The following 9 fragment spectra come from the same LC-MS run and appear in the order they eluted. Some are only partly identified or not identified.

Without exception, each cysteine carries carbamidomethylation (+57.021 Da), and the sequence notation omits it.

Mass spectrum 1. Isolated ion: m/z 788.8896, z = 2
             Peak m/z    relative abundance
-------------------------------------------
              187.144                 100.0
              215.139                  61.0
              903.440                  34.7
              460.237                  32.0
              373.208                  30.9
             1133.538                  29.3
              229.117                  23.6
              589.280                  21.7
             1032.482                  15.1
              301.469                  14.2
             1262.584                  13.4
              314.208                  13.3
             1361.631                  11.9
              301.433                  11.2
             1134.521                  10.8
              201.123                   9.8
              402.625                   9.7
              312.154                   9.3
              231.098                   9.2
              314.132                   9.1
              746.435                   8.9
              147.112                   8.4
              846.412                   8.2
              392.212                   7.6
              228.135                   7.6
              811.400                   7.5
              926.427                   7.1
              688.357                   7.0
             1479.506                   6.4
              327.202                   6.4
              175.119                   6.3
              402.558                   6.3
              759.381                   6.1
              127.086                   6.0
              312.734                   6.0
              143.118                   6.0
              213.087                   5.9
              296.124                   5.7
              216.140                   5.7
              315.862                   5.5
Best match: TIVETEGSAVESPEK isolated at M+1
Est. probability: 0.99
Lower-ranked matches: none
Precursor neutral mass: 1575.765 Da (M+1 peak) | Residues the ladder does not order: T1-I2, P13-E14
Peak annotations: 147.112 y1; 187.144 a2; 201.123 internal VE-CO; 213.087 internal ET-H2O; 215.139 b2; 216.140 b2 13C; 229.117 internal VE; 231.098 internal ET; 296.124 internal ESP-H2O; 314.132 internal ESP; 314.208 b3; 373.208 y3; 460.237 y4; 589.280 y5; 688.357 y6; 759.381 y7; 846.412 y8; 903.440 y9; 1032.482 y10; 1133.538 y11; 1262.584 y12; 1361.631 y13

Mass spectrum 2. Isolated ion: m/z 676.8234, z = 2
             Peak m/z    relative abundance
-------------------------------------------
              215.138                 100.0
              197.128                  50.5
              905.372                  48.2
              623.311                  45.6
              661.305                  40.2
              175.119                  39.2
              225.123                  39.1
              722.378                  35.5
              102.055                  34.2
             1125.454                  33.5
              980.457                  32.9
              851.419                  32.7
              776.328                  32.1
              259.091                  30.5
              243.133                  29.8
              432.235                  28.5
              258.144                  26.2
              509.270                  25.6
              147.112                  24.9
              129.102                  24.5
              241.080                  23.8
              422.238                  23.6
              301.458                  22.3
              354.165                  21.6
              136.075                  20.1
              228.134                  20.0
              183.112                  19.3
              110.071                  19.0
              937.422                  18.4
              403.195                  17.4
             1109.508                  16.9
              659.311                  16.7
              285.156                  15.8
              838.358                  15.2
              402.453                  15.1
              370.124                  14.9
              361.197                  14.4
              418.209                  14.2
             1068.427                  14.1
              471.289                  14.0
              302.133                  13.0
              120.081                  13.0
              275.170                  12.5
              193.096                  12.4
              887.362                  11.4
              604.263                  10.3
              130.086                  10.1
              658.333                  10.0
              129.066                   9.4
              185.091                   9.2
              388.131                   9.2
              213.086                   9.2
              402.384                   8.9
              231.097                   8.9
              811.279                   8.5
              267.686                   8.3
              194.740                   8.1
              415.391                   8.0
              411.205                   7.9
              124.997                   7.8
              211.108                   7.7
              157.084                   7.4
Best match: ELEEEVNSFQK isolated at M+1
Est. probability: 0.99
Lower-ranked matches: none
Precursor neutral mass: 1351.632 Da (M+1 peak) | Residues the ladder does not order: E1-L2
Peak annotations: 102.055 a1; 120.081 imm F; 129.102 y1-H2O; 130.086 y1-NH3; 147.112 y1; 215.138 a2; 225.123 b2-H2O; 243.133 b2; 258.144 y2-NH3; 275.170 y2; 354.165 b3-H2O; 370.124 internal EEE-H2O; 388.131 internal EEE; 422.238 y3; 509.270 y4; 623.311 y5; 722.378 y6; 851.419 y7; 980.457 y8; 1109.508 y9

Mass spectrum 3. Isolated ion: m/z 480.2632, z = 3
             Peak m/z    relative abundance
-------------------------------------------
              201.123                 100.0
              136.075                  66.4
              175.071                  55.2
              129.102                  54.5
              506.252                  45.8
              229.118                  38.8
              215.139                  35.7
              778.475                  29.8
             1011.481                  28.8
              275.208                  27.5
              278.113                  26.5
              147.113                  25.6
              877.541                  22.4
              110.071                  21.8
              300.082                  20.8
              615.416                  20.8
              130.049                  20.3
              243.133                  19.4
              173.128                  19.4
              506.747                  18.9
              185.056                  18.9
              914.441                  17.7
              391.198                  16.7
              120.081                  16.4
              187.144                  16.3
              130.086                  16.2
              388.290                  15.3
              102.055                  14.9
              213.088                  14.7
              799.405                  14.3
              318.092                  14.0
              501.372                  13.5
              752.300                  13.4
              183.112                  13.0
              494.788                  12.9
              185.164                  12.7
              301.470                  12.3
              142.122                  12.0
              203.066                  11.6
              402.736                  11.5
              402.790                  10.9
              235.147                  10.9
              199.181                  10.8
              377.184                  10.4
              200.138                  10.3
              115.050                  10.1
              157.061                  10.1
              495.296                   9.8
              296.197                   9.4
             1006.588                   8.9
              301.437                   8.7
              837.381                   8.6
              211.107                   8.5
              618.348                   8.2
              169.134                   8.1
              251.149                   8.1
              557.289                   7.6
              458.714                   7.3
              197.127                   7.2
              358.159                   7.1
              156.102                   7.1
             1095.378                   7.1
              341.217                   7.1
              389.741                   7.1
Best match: DSDLEVYNIIKK isolated at M+2
Est. probability: 0.99
Lower-ranked matches: none
Precursor neutral mass: 1437.768 Da (M+2 peak) | Residues the ladder does not order: D1-S2
Peak annotations: 102.055 imm E; 129.102 y1-H2O; 130.086 y1-NH3; 136.075 imm Y; 147.113 y1; 175.071 a2; 185.056 b2-H2O; 203.066 b2; 275.208 y2; 300.082 b3-H2O; 318.092 b3; 341.217 internal NII; 358.159 internal DLE; 388.290 y3; 389.741 y6 2+; 391.198 internal YNI; 494.788 y8-H2O 2+; 495.296 y8-NH3 2+; 501.372 y4; 615.416 y5; 778.475 y6; 877.541 y7; 1006.588 y8

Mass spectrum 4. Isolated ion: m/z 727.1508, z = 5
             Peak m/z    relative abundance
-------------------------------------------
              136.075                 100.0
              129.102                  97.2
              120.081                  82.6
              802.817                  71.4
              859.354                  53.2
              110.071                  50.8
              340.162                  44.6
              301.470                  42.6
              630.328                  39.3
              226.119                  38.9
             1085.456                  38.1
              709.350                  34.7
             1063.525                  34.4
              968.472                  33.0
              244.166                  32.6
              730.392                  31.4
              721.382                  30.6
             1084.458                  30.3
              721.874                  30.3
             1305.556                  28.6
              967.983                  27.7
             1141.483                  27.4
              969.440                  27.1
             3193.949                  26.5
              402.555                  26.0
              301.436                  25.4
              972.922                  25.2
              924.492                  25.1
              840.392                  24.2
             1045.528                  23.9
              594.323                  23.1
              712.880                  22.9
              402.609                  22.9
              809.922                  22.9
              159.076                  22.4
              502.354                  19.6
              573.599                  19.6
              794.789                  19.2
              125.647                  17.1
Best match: VSIHSLGHMTPVLSPQNLLSCDTHNQQGCQGGR isolated at M+3
Est. probability: 0.60
Lower-ranked matches: none
Precursor neutral mass: 3630.718 Da (M+3 peak)
Peak annotations: 110.071 imm H; 340.162 internal PQN; 630.328 b12 2+; 721.382 b14-H2O 2+; 730.392 b14 2+; 802.817 y14 2+; 859.354 y15 2+; 972.922 y17 2+; 1045.528 b10-H2O; 1063.525 b10; 1085.456 y19 2+; 1141.483 y10

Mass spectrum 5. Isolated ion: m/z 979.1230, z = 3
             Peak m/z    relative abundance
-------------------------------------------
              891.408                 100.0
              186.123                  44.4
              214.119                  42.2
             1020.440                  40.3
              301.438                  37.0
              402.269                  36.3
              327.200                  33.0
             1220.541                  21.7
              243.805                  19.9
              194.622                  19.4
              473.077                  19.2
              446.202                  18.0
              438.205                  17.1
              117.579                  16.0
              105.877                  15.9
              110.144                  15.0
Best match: NVIAEQEVMETNQVESIEPSENETSK isolated at M+1
Est. probability: 0.55
Lower-ranked matches: none
Precursor neutral mass: 2934.347 Da (M+1 peak)
Peak annotations: 186.123 a2; 214.119 b2; 327.200 b3; 446.202 y8 2+; 891.408 y8; 1020.440 y9; 1220.541 y11

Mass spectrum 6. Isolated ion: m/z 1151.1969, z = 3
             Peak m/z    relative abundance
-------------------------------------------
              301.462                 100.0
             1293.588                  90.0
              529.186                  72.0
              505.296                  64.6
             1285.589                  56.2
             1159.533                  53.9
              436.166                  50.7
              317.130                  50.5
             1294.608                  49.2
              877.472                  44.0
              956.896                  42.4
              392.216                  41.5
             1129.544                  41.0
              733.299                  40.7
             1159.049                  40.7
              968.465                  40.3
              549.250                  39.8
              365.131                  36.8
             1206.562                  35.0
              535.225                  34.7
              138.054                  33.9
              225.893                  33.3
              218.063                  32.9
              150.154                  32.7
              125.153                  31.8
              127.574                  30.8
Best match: VGCFALSEPGN[Deamidated]GSDAGAAATTAQADHDSWVLSGTK isolated at M+2
Est. probability: 0.50
Lower-ranked matches: VGCFALSEPGNGSDAGAAATTAQADHDSWVLSGTK isolated at M+3 - 0.05
Precursor neutral mass: 3450.569 Da (M+2 peak)
Peak annotations, taking the likeliest candidate: 317.130 b3; 392.216 y4; 436.166 internal GCFA; 505.296 y5; 529.186 internal PGN[Deamidated]GSD; 535.225 b5; 877.472 y8; 1129.544 y10; 1159.049 y24 2+; 1293.588 y27 2+

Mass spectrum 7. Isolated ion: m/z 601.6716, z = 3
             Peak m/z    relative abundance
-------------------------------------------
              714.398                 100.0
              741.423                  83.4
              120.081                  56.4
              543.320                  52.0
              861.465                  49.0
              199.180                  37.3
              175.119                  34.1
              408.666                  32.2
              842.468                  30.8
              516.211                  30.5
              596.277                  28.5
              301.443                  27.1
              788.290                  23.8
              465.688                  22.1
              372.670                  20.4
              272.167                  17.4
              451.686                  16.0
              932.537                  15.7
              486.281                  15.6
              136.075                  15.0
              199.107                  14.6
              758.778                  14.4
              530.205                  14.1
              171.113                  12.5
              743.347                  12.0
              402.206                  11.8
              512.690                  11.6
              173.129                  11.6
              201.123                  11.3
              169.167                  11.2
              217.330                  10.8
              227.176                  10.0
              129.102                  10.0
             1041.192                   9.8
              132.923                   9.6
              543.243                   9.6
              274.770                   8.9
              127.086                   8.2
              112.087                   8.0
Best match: RVMVLDFVTPTPLGTR isolated at M+1
Est. probability: 0.90
Lower-ranked matches: none
Precursor neutral mass: 1801.993 Da (M+1 peak) | Residues the ladder does not order: R1-V4, L5-D6, P10-T11, P12-T15
Peak annotations: 112.087 imm R-NH3; 120.081 b2-NH3 2+; 171.113 internal LG; 173.129 internal VT-CO; 175.119 y1; 199.107 internal TP; 201.123 internal VT; 272.167 y5 2+; 486.281 b4; 543.320 y5; 714.398 b6; 741.423 y7; 842.468 y8; 861.465 b7

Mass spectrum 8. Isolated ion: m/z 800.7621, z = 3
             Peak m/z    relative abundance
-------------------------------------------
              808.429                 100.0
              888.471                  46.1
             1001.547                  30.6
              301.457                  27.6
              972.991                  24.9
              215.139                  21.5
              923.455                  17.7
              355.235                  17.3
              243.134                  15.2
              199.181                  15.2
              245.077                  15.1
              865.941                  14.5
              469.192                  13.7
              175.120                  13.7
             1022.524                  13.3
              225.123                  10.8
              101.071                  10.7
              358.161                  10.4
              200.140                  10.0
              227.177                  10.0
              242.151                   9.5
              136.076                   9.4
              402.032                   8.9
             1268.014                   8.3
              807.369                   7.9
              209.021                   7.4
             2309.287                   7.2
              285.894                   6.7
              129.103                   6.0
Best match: LLQVVDDPQALATFLRDEQAR isolated at M+2
Est. probability: 0.90
Lower-ranked matches: none
Precursor neutral mass: 2399.264 Da (M+2 peak) | Residues the ladder does not order: P8-A20
Peak annotations: 101.071 imm Q; 175.120 y1; 199.181 a2; 227.177 b2; 242.151 internal LQ; 245.077 internal DE; 355.235 b3; 808.429 y14 2+; 865.941 y15 2+; 923.455 y16 2+; 972.991 y17 2+; 1022.524 y18 2+

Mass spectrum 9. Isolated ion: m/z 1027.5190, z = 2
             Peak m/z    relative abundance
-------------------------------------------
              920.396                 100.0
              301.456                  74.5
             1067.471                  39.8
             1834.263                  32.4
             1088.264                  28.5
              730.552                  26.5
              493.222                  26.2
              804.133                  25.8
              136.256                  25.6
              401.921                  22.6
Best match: IGIFTIQNVFPQSDGDSSK isolated at M+1
Est. probability: 0.60
Lower-ranked matches: none
Precursor neutral mass: 2053.023 Da (M+1 peak)
Peak annotations: 493.222 y5; 920.396 y9; 1067.471 y10

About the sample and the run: The sample was sourced from Sus scrofa domesticus. Protease: trypsin. Acquisition details: instrument Q Exactive HF, fragmentation HCD.